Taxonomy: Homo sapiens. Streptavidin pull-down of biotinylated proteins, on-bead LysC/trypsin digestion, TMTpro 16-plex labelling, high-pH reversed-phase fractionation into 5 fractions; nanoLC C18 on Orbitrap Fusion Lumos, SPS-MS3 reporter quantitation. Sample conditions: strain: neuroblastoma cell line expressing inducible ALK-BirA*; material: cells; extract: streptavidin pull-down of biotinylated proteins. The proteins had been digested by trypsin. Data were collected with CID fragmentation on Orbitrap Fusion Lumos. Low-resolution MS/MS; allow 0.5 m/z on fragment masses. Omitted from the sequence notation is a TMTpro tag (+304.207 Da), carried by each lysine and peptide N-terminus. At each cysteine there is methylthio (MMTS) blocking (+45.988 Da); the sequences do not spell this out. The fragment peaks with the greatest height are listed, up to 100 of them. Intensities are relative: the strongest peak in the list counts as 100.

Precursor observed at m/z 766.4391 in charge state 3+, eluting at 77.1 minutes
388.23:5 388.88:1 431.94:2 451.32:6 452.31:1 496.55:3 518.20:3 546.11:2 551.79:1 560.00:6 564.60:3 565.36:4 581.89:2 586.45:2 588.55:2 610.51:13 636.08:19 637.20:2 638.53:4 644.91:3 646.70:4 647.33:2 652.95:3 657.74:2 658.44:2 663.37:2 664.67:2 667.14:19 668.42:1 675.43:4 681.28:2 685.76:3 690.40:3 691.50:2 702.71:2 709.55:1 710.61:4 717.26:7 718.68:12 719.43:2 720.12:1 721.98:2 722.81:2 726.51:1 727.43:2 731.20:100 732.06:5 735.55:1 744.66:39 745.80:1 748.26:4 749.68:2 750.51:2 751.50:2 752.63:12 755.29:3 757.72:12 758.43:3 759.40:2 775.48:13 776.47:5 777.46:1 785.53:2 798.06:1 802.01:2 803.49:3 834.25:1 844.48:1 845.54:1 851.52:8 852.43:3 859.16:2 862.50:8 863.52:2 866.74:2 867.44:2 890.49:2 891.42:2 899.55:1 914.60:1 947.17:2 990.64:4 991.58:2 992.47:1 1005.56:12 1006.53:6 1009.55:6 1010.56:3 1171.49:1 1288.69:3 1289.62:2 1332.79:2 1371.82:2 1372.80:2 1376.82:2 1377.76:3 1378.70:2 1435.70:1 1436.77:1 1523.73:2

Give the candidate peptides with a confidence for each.
NSAILSDPSVFSPLNK
Conf.: 99%
Close rivals: none

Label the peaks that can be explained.
388.23 is y4++, 451.32 is y1, 452.31 is y1 isotope, 565.36 is y2, 636.08 is b10-H2O++, 644.91 is b10++, 690.40 is b4, 691.50 is b4 isotope, 718.68 is b11++, 758.43 is y4-NH3, 775.48 is y4, 776.47 is y4 isotope, 803.49 is b5, 862.50 is y5, 863.52 is y5 isotope, 1005.56 is b7, 1006.53 is b7 isotope, 1009.55 is y6, 1010.56 is y6 isotope, 1288.69 is b10, 1289.62 is b10 isotope

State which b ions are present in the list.
b4, b5, b7, b10 and b11.